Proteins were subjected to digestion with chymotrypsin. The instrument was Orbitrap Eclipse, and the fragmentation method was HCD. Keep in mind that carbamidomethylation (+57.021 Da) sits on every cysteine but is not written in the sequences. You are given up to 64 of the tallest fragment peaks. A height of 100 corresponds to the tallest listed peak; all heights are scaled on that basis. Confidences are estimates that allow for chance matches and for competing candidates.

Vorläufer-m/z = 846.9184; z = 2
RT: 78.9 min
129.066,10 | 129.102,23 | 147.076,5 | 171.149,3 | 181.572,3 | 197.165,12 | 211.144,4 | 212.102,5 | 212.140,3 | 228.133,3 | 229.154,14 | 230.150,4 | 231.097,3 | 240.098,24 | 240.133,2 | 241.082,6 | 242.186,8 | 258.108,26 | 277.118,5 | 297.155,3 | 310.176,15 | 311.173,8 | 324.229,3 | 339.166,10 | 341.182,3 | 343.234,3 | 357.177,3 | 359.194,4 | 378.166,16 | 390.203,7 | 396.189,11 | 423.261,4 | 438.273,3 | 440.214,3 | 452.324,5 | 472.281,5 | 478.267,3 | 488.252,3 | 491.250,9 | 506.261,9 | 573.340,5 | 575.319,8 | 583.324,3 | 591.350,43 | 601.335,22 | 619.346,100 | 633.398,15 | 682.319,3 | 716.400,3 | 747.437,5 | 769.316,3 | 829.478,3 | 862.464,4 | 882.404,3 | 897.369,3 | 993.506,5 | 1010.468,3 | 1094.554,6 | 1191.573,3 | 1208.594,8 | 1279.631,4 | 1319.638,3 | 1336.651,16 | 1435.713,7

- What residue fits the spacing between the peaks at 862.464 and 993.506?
  The residue matching the gap of 131.042 is methionine (M), residue mass 131.040.

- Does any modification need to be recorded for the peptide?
  No modifications to list.

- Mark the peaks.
    310.176 y2+
  423.261 y3+
  633.398 y5+
  747.437 y6+
  862.464 y7+
  993.506 y8+
  1094.554 y9+
  1208.594 y10+
  1279.631 y11+
  1336.651 y12+
  1435.713 y13+
  258.108 b2+
  357.177 b3+
  488.252 y8-H2O++
  1191.573 y10-NH3+
  1319.638 y12-NH3+
  240.098 b2-H2O+
  241.082 b2-NH3+
  339.166 b3-H2O+
  396.189 b4-H2O+
  682.319 b7-H2O+
  228.133 VGA internal
  324.229 PLL internal
  438.273 NPLL internal
  440.214 DNPL internal
  452.324 PLLK internal

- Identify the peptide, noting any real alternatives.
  {"EQVGANTMDNPLLKY": "99%"}

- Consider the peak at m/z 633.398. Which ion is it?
  m/z 633.398: y5+, the last 5 residues (PLLKY), charge 1+.

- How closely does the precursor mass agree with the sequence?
  theoretical_mz=846.9167; error=+2.0 ppm.

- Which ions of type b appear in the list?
  b2 and b3.

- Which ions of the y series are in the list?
  y2, y3, y5, y6, y7, y8, y9, y10, y11, y12 and y13.